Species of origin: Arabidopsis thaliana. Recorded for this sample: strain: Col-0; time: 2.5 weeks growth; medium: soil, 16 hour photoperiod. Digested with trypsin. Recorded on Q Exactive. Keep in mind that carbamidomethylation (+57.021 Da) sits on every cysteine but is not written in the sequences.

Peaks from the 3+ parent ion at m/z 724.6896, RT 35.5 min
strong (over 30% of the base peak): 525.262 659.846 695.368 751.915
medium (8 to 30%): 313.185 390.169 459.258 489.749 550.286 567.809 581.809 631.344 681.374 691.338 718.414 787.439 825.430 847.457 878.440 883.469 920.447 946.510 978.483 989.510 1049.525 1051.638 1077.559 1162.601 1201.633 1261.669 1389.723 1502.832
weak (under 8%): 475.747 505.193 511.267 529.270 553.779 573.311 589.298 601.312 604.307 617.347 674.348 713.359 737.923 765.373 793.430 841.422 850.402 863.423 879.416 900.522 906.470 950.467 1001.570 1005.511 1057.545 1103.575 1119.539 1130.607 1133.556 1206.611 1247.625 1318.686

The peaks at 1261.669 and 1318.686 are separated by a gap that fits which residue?
The gap is 57.017, which matches glycine (G), residue mass 57.021.

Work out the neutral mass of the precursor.
2171.047 Da, from (m/z − 1.00728) × 3.

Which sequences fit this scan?
LVAYHEAGHALVGALM[Oxidation]PEYD [99%]

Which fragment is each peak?
390.169 is internal PEY, 489.749 is b9++, 505.193 is y4-H2O, 525.262 is b10++, 581.809 is b11++, 631.344 is b12++, 659.846 is b13++, 695.368 is b14++, 713.359 is b6, 751.915 is b15++, 825.430 is b16++, 841.422 is b8, 978.483 is b9, 1049.525 is b10, 1162.601 is b11, 1261.669 is b12, 1318.686 is b13, 1389.723 is b14, 1502.832 is b15